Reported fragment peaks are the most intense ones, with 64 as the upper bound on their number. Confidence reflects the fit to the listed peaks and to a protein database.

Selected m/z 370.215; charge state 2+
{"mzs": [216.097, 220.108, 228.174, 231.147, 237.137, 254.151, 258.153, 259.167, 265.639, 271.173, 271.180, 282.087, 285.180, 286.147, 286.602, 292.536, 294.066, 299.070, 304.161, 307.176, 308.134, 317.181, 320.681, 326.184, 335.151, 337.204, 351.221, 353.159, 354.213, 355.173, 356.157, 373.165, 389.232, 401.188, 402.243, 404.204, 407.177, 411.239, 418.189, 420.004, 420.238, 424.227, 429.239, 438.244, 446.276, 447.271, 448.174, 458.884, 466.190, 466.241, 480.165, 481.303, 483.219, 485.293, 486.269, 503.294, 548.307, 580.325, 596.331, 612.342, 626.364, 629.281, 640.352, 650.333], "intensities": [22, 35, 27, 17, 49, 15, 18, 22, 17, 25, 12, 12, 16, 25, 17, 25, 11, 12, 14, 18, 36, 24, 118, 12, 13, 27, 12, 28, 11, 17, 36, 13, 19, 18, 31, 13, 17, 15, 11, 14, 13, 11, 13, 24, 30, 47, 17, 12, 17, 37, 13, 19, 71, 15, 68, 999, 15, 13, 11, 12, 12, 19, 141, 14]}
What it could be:
1. VHGGTLR: 80%
Labelled peaks: 446.276: y4 | 503.294: y5 | 640.352: y6 | 320.681: y6(2+) | 237.137: b2 | 271.173: y2-NH3 | 429.239: y4-NH3 | 486.269: y5-NH3 | 216.097: internal GGT | 353.159: internal HGGT

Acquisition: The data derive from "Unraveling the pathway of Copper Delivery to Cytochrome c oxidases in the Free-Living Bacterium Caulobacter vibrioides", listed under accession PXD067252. Organism of origin: Caulobacter vibrioides NA1000. Recorded for this sample: strain: NA1000; material: whole cells. Enzymatic digestion was performed using trypsin. Source instrument: timsTOF Pro.